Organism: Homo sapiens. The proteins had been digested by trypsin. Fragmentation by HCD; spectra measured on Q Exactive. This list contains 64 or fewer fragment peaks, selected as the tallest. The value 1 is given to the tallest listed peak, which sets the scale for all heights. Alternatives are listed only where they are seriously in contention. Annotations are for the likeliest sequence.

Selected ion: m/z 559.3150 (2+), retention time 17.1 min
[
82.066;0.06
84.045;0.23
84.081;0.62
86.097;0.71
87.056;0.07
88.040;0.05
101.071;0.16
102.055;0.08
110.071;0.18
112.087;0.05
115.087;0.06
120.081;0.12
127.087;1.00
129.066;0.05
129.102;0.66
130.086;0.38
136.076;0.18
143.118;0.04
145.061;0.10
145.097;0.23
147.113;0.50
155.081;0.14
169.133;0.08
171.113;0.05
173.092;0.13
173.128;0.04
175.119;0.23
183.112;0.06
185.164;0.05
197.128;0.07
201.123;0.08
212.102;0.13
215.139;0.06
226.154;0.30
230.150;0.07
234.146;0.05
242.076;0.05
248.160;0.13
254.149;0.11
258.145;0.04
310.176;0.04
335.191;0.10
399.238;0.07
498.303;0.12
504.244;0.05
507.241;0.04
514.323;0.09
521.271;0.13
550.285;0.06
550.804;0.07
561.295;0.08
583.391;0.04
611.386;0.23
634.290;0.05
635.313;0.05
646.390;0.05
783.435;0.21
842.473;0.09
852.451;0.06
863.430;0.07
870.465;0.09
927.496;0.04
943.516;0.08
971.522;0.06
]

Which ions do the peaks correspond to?
imm. E-H2O	84.045
imm. K-NH3	84.081
imm. L/I	86.097
imm. E	102.055
imm. R-NH3	112.087
y1-H2O	129.102
y1-NH3	130.086
y1	147.113
y2-H2O	230.150
y2	248.160
y3	335.191
b3	399.238
b4	498.303
y4	507.241
precursor-NH3(2+)	550.804
a5	583.391
b5	611.386
b6	783.435
a7	842.473
b7-H2O	852.451
b7	870.465
y8-H2O	943.516
b8	971.522

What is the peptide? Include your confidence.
{"RLEVLD[Carbamidomethyl]STK": 0.90}

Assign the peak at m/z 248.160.
The ion y2 gives the peak at m/z 248.160; it corresponds to the last 2 residues (TK), charge 1+.

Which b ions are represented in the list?
b3, b4, b5, b6, b7 and b8.

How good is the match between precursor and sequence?
The error is +1.4 ppm, given a calculated m/z of 559.3142.

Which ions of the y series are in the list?
y1, y2, y3 and y4.